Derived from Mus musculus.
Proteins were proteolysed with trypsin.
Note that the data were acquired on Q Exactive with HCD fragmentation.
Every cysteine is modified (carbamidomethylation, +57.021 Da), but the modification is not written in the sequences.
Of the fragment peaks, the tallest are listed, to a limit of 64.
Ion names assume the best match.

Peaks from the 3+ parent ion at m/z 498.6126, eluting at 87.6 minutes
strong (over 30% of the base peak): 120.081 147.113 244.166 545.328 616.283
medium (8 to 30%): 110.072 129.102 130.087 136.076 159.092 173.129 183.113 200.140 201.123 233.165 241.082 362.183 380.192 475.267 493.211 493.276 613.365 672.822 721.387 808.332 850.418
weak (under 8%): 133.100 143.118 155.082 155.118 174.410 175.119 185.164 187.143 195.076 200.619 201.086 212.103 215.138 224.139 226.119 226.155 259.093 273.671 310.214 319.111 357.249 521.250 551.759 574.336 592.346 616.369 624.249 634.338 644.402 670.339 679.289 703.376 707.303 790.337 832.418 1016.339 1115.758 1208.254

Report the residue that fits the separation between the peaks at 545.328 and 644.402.
The interval measures 99.074 and matches valine (V), residue mass 99.068.

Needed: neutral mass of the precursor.
The value is 1492.816 Da, the product of (m/z − 1.00728) and 3.

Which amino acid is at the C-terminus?
Residue: lysine (K).

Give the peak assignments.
{"244.166": "y2", "545.328": "y5", "147.113": "y1", "129.102": "y1-H2O", "475.267": "b4-H2O", "380.192": "b3", "362.183": "b3-H2O", "130.087": "y1-NH3", "110.072": "imm H", "721.387": "b6", "493.276": "b4", "226.155": "y2-H2O", "592.346": "b5", "644.402": "y6", "574.336": "b5-H2O", "357.249": "y3", "703.376": "b6-H2O", "832.418": "b7-H2O", "215.138": "a2"}

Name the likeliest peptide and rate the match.
ELHLVEEVSTLPK (very high)